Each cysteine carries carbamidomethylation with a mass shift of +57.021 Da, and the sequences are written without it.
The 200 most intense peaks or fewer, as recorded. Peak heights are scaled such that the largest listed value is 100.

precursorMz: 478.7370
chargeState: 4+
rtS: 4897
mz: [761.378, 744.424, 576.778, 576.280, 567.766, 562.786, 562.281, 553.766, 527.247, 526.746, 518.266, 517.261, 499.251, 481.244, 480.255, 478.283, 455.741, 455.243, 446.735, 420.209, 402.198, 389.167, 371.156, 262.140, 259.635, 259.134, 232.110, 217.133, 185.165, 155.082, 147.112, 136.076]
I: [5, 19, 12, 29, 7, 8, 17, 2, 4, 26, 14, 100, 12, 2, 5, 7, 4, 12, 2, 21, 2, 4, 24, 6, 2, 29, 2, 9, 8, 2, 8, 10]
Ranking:
1. KTAGKDYQCVPFPGTDK | 90%
Modified residues: only the fixed ones
Formula: C84H130N22O27S
Calculated monoisotopic mass: 1910.9196 Da
Mass error: -0.4 ppm
Matched intensity: 76%
Source protein: Mannose/glucose ABC transporter, glucose-binding periplasmic protein (gtsA, Q88P38)
Protein positions: 283-299
Protein's organism: Pseudomonas putida
Measured neutral mass: 1910.919 Da
Order not fixed by the main ion series: K1-Q8, P11-F12, G14-T15
Peak annotations:
147.112 y1 +K
262.140 y2 +D
420.209 y4 +GT
517.261 y5 +P
259.134 y5^2+
761.378 y7 +PF
446.735 b8^2+
526.746 b9^2+ +C
576.280 b10^2+ +V
402.198 y4-18
499.251 y5-18
567.766 b10-17^2+
155.082 int(PG)
371.156 int(PGTD)
136.076 imm Y
259.635 y5^2+ M+1
518.266 y5 M+1
527.247 b9^2+ M+1
576.778 b10^2+ M+1

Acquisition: The sample was taken from Pseudomonas putida KT2440. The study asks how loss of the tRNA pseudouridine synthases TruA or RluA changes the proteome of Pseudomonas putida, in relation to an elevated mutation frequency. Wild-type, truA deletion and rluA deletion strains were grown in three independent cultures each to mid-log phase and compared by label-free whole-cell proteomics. Sample details: strain: PaW85 (KT2440 isogenic); material: whole cells; genotype: wild type; medium: M9 glucose + casamino acids; time: mid-log phase. The digest was prepared with trypsin. Note that the instrument was LTQ Orbitrap XL.